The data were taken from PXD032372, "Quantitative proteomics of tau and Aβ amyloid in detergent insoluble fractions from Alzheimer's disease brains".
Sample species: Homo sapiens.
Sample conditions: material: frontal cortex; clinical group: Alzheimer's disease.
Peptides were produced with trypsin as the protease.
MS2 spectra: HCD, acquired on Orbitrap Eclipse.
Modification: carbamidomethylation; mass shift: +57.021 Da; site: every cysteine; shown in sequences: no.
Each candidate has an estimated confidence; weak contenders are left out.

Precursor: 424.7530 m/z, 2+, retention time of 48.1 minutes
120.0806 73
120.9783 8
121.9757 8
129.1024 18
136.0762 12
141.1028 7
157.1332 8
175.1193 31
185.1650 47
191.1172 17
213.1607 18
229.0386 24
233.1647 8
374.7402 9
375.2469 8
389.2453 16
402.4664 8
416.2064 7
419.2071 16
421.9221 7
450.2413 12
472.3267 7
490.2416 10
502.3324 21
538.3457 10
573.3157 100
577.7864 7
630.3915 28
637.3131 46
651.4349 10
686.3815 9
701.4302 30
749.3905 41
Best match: FAQILTR (very high)
Modifications: none
Elemental formula: C39H65N11O10
Precursor mass error: -0.2 ppm
Matched intensity: 32%
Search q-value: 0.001
From protein: von Willebrand factor A domain-containing protein 8 (VWA8, A3KMH1)
Species: Homo sapiens
Ion assignments:
120.0806 73 immonium F
120.9783 8 unassigned
121.9757 8 unassigned
129.1024 18 unassigned
136.0762 12 unassigned
141.1028 7 unassigned
157.1332 8 unassigned
175.1193 31 y1
185.1650 47 unassigned
191.1172 17 a2
213.1607 18 unassigned
229.0386 24 unassigned
233.1647 8 unassigned
374.7402 9 unassigned
375.2469 8 unassigned
389.2453 16 y3
402.4664 8 unassigned
416.2064 7 unassigned
419.2071 16 unassigned
421.9221 7 unassigned
450.2413 12 unassigned
472.3267 7 unassigned
490.2416 10 unassigned
502.3324 21 y4
538.3457 10 unassigned
573.3157 100 unassigned
577.7864 7 unassigned
630.3915 28 y5
637.3131 46 unassigned
651.4349 10 unassigned
686.3815 9 unassigned
701.4302 30 y6
749.3905 41 unassigned